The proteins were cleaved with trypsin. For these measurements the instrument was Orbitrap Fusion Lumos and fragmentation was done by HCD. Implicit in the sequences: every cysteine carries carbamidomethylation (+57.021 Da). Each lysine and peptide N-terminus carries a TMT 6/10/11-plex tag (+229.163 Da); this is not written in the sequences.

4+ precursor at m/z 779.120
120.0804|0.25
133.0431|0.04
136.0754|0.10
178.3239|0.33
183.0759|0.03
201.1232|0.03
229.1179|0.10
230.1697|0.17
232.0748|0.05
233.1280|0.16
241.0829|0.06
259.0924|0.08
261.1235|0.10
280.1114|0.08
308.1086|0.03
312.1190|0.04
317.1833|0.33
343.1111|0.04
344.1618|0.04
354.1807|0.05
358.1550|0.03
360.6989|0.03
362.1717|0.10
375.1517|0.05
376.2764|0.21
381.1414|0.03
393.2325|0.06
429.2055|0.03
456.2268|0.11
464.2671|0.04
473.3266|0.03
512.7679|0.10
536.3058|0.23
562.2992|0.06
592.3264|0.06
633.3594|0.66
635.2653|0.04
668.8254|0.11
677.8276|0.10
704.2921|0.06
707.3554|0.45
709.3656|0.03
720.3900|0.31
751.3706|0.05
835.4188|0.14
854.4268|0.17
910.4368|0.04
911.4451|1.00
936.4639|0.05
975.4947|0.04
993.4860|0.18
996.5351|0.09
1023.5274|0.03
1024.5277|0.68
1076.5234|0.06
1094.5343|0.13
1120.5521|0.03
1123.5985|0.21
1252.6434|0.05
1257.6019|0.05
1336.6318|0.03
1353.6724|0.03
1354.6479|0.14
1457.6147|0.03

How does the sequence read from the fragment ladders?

The neutral mass of the precursor (m/z 779.120, 4+) is 3112.451 Da.

y series | from C-terminus | start H2O + H+ (19.018):
y1 376.2764: +357.2586 = K(+229.16)
y2 536.3058: +160.0294 = C(+57.02)
y3 633.3594: +97.0536 = P
y4 720.3900: +87.0306 = S
y5 835.4188: +115.0288 = D
y6 936.4639: +101.0451 = T
y7 993.4860: +57.0221 = G
y8 1094.5343: +101.0483 = T
y9 1257.6019: +163.0676 = Y
y10 1354.6479: +97.0460 = P
Gap between the last y ion and the whole peptide (MH+): 1758.81 = a gap, not read here

b ladder, starting at 1.007 for a proton, read from the N-terminus:
b1 393.2325: +392.2252 = Y with the terminal +229.16
b2 464.2671: +71.0346 = A
b3 592.3264: +128.0593 = Q
b4 707.3554: +115.0290 = D
b5 854.4268: +147.0714 = F
b6 911.4451: +57.0183 = G
b7 1024.5277: +113.0826 = L/I
b8 1123.5985: +99.0708 = V
b9 1252.6434: +129.0449 = E

Given the precursor mass, the b ion at 1252.6434 and the y ion at 1354.6479 break bonds that are 507.17 apart: a gap, not read here

What the steps support is YAQDFGLVE<507.17>PYTGTDSPCK; they leave the rest open. L stands for leucine or isoleucine, which have the same mass.

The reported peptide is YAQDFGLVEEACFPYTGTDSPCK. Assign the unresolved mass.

Gap 507.17 -> EAC(cam)F (507.179)
Total: 3112.456 Da calculated, 3112.451 Da from the precursor.

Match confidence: 0.99
Fragment matches:
ion	m/z
Imm-F	120.0804
Imm-C(cam)	133.0431
Imm-Y	136.0754
internal VE-CO	201.1232
internal VE	229.1179
whole tag	230.1697
internal AC	232.0748
internal PY-CO	233.1280
internal EE-H2O	241.0829
internal EE	259.0924
internal PY	261.1235
internal CF-CO	280.1114
internal CF	308.1086
y3++	317.1833
internal PYT-H2O	344.1618
y4++	360.6989
internal PYT	362.1717
internal TGTD	375.1517
y1	376.2764
b1	393.2325
b2	464.2671
y2	536.3058
b3	592.3264
y3	633.3594
internal PYTGTD	635.2653
y10-H2O++	668.8254
y10++	677.8276
b4	707.3554
y4	720.3900
y5	835.4188
b5	854.4268
b6	911.4451
y6	936.4639
y7	993.4860
a7	996.5351
b7	1024.5277
y8-H2O	1076.5234
y8	1094.5343
b8	1123.5985
b9	1252.6434
y9	1257.6019
y10-H2O	1336.6318
y10	1354.6479